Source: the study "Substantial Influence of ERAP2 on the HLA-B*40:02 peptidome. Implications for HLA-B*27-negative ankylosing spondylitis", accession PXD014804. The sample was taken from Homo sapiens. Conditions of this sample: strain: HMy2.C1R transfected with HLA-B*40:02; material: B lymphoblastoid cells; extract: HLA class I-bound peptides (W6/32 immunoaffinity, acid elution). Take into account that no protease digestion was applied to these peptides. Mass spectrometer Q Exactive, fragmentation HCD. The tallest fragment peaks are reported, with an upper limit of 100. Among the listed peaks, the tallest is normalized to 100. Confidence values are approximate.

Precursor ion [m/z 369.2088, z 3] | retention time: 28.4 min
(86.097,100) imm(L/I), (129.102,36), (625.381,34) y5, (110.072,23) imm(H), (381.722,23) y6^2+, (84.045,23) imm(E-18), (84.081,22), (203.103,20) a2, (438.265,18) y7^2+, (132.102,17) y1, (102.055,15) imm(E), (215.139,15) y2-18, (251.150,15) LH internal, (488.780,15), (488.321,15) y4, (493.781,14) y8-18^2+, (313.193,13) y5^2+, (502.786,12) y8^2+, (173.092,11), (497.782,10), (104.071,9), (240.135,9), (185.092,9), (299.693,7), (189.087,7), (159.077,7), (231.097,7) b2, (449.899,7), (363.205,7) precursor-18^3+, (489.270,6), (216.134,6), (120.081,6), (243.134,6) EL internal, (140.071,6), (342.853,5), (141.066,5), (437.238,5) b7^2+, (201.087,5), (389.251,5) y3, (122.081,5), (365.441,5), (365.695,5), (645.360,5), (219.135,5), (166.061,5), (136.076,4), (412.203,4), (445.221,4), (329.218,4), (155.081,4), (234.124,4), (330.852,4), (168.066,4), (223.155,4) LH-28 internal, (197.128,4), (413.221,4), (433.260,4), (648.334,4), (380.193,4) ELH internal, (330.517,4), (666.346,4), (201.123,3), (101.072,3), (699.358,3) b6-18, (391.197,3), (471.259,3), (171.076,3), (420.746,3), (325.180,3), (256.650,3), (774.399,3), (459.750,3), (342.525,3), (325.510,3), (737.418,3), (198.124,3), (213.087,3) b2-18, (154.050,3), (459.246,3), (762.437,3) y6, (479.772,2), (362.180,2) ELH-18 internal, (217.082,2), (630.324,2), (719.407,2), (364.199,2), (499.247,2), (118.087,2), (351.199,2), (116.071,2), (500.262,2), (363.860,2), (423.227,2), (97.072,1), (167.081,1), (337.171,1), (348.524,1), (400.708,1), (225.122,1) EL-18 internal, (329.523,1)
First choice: TELHHVRTL
Certainty: confident, 99%
Other contenders: none found
PTMs: none | Molecular formula: C48H80N16O14 | Calculated mass: 1104.6040 Da | Precursor mass error: +0.5 ppm | Cleavages seen: 8 of 8 | Protein match: Rho guanine nucleotide exchange factor 2 (ARHGEF2, Q92974) | Precursor neutral mass: 1104.605 Da | Order taken from the database: none